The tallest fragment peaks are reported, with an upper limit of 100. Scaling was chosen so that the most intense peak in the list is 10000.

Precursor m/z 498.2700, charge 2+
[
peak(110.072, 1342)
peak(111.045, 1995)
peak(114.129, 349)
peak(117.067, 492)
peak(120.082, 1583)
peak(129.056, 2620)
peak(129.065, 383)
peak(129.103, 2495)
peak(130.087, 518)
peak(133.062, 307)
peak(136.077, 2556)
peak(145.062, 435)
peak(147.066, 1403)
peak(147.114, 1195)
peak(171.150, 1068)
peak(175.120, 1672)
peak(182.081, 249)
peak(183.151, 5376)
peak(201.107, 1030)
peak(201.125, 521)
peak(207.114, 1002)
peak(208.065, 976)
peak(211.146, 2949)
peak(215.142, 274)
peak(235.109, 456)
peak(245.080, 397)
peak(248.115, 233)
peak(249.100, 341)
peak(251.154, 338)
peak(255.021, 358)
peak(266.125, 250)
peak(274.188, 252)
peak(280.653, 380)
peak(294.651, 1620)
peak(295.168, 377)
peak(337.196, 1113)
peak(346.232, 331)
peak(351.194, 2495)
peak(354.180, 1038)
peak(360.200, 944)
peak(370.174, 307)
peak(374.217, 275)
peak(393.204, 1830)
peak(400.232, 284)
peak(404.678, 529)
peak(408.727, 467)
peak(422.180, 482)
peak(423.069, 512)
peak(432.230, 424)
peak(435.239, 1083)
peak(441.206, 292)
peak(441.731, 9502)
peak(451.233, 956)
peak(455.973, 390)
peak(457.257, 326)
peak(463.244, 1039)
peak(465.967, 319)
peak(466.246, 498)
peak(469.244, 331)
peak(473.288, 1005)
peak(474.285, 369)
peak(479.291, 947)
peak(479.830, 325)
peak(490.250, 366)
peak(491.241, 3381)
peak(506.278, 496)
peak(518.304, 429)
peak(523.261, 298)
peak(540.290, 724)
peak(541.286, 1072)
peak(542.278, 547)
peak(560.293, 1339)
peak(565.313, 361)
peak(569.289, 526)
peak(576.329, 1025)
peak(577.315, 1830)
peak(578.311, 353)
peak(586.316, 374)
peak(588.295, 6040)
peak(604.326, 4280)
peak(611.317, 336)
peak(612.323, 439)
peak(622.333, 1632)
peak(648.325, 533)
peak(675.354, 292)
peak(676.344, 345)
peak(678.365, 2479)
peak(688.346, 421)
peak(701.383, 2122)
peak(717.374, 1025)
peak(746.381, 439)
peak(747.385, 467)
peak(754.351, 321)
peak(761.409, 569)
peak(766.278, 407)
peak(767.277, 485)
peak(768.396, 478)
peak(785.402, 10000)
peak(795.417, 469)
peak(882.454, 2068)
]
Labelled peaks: y1 +Y 182.081; y2 +I 295.168; y3 +H 432.230; y4 +Q 560.293; y5 +Q 688.346; y6 +P 785.402; y6(2+) 393.204; y7 +P 882.454; y7(2+) 441.731; b2 +LP 211.146; b6 701.383; b6(2+) 351.194; y4-18 542.278; a2 183.151; internal-PQQ 354.180; internal-PPQQ 451.233; internal-PQQH 491.241; internal-PPQQH 588.295; internal-PQQHI 604.326; Imm-H 110.072; Imm-Y 136.077
First choice: LPPQQHIY
Conf.: 0.90
Modifications: none
Calculated mass: 994.5236 Da
Intensity explained: 52%
Bonds covered: 7 of 7
Observed mass: 994.525 Da
Residues whose order the peaks leave open: none

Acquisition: The origin of the sample is Homo sapiens. Acquired with HCD fragmentation.